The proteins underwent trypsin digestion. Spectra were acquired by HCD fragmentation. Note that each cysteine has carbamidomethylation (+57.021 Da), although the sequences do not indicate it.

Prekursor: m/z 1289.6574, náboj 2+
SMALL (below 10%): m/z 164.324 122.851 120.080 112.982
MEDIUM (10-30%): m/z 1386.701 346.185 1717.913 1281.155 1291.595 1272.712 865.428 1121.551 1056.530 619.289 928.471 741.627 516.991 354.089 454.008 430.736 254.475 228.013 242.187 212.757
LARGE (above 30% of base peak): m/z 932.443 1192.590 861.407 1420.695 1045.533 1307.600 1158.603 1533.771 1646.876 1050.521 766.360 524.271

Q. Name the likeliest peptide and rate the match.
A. [-17.0265]-QLELGAEHALLLDAAGQVFSWGGGR
Confidence in the match: very high

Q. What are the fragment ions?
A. 932.443 b9 | 1192.590 y12 | 861.407 b8 | 1420.695 y14 | 1045.533 b10 | 1307.600 y13 | 1158.603 b11 | 1533.771 y15 | 1646.876 y16 | 1050.521 y10 | 766.360 y7 | 524.271 b5 | 1386.701 b13 | 346.185 y4 | 1717.913 y17 | 1281.155 prec-17^2 | 865.428 y8 | 1121.551 y11 | 1056.530 y21^2 | 619.289 y6 | 120.080 immonium F